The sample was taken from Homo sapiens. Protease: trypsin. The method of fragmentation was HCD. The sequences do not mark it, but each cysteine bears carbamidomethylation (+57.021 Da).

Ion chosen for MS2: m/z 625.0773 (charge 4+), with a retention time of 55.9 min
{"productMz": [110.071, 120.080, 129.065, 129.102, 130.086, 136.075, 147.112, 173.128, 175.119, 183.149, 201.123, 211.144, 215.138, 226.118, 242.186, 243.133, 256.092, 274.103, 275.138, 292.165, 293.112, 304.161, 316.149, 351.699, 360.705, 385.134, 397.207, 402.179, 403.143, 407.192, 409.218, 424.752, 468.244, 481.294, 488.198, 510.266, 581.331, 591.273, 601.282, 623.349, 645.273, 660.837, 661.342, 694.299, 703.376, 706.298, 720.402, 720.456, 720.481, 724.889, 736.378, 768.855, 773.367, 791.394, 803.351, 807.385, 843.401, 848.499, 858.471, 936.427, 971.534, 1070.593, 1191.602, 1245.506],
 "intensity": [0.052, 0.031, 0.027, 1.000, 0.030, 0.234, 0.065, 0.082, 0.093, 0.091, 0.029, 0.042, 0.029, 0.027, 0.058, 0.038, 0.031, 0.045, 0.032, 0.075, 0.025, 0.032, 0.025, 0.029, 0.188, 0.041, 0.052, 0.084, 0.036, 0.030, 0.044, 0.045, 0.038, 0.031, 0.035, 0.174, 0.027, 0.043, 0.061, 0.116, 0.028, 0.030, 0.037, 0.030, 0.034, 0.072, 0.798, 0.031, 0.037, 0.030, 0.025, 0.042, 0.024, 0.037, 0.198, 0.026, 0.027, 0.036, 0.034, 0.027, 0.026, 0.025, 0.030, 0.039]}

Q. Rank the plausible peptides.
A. YKDGTELELKEN[+0.9840]DIKPLTSFR
Conf.: near certain, 99%
Alternatives: none in contention

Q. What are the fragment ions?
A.
ion	m/z
y_1	175.119
y_3	409.218
y_4	510.266
y_5	623.349
y_6	720.402
y_6^2+	360.705
y_7	848.499
y_7^2+	424.752
y_8^2+	481.294
y_11^2+	660.837
y_12^2+	724.889
b_2	292.165
b_3	407.192
b_6	694.299
b_7	807.385
b_8	936.427
b_13^2+	768.855
y_6-NH3	703.376
y_6-H2O^2+	351.699
b_2-NH3	275.138
internal PL-CO	183.149
internal PL	211.144
internal LT	215.138
internal LK	242.186
internal EL	243.133
internal DGT-H2O	256.092
internal DGT	274.103
internal DGTE	403.143
internal KEN[+0.9840]D	488.198
imm(F)	120.080
imm(Y)	136.075
y_11^2+ M+1	661.342

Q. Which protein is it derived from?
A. Delta(14)-sterol reductase LBR (LBR, Q14739), residues 41 to 61.